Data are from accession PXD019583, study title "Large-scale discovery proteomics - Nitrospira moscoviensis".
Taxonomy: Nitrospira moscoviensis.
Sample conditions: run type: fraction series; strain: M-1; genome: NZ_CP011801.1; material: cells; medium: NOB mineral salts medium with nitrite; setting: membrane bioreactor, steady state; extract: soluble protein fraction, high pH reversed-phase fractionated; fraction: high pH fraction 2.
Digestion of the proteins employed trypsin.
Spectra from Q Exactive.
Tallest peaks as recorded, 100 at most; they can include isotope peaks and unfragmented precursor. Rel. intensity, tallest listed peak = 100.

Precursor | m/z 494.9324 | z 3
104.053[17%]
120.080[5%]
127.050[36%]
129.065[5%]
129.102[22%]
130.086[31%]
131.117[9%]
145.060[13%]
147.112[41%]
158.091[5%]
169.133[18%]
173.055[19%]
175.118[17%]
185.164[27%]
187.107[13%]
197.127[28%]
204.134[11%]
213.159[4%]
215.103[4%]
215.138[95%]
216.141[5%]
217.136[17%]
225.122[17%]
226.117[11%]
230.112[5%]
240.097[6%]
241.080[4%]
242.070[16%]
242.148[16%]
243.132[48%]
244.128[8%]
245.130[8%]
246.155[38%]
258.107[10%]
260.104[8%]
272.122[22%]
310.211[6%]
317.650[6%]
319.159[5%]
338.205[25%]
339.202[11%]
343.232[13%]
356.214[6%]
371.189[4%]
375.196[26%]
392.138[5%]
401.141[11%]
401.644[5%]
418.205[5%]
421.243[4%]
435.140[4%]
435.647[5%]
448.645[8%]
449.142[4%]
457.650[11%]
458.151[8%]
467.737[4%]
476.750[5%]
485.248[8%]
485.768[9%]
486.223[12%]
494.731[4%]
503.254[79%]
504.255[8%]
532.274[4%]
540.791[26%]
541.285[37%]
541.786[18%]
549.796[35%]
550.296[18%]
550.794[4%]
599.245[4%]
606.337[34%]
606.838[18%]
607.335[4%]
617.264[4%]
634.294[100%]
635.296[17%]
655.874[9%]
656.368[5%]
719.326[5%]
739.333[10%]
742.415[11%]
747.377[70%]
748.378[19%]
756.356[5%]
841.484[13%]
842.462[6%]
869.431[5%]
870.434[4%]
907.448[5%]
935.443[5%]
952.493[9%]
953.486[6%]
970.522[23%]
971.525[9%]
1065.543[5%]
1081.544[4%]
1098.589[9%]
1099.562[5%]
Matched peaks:
- 147.112: y1 +K
- 343.232: y3 +PV
- 742.415: y6 +NRE
- 841.484: y7 +V
- 421.243: y7²⁺
- 970.522: y8 +E
- 485.768: y8²⁺
- 1098.589: y9 +Q
- 549.796: y9²⁺
- 606.337: y10²⁺ +I
- 655.874: y11²⁺ +V
- 173.055: b2 +GD
- 272.122: b3 +V
- 129.102: y1-H2O
- 130.086: y1-NH3
- 540.791: y9-H2O²⁺
- 541.285: y9-NH3²⁺
- 145.060: a2
- 244.128: a3
- 371.189: IQE internal
- 541.786: y9-NH3²⁺ M+1
- 550.296: y9²⁺ M+1
- 550.794: y9²⁺ M+2
- 606.838: y10²⁺ M+1
- 607.335: y10²⁺ M+2
- 971.525: y8 M+1
Assignment: GDVIQEVNREPVK
Confidence: almost certain
Formula: C63H107N19O22 | Calculated monoisotopic mass: 1481.7838 Da | Intensity explained: 30% | Bonds covered: 8 of 12 | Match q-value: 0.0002 | From protein: Putative periplasmic serine endoprotease DegP-like (htrA, A0A0K2GGK4) | Precursor neutral mass: 1481.775 Da | Stretches of unproven order: G1-D2, N8-E10, P11-V12
Likely co-fragmented peptide: ELLMQEAR/2 at m/z 495.26, with y1 175.118, b2 243.132, y2 246.155, b3 356.214, y3 375.196, y4 503.254, y5 634.294, y6 747.377